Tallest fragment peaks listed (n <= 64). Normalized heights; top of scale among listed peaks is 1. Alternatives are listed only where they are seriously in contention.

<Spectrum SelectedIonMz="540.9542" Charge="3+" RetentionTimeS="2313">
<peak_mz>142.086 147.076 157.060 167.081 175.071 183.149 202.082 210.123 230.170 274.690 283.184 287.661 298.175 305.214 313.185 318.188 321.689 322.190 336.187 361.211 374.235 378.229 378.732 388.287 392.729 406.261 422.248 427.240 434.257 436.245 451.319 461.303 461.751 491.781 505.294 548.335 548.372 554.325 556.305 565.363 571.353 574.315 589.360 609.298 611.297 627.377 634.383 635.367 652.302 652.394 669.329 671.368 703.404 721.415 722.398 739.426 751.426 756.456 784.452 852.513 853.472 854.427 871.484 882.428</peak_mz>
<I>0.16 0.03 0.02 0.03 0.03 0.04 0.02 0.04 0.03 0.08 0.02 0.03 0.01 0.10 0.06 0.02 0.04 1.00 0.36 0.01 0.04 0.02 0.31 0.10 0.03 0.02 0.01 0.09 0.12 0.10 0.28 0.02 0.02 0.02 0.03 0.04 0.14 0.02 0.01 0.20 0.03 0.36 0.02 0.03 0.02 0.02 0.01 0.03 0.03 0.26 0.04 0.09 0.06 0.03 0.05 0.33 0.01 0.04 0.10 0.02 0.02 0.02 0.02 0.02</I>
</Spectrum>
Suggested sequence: (tmtpro)-EAS(ph)PLSSNK(tmtpro), 99%
Error: -0.6 ppm
Share of listed intensity explained: 40%
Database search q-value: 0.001
Measured neutral mass: 1619.841 Da
Fragment annotation:
y2++: 283.184
PLS internal: 298.175
whole tag: 305.214
y3-NH3++: 318.188
y4-H2O++: 361.211
a1: 406.261
b1: 434.257
y1: 451.319
b2: 505.294
y2-NH3: 548.335
y2: 565.363
b3-H3PO4: 574.315
y3-H2O: 634.383
y3-NH3: 635.367
y3: 652.394
b4-H3PO4: 671.368
y4-H2O: 721.415
y4-NH3: 722.398
y4: 739.426
b5-H3PO4: 784.452
y5: 852.513
b6-H3PO4: 871.484
b5: 882.428

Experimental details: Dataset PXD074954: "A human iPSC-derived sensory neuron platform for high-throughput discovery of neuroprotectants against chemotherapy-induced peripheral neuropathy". Sample origin: Homo sapiens. Conditions of this sample: run type: fraction series; extract: Fe-NTA phosphopeptide enrichment; fraction: 4. The digest was prepared with trypsin. Fragmentation by HCD; spectra measured on Orbitrap Ascend.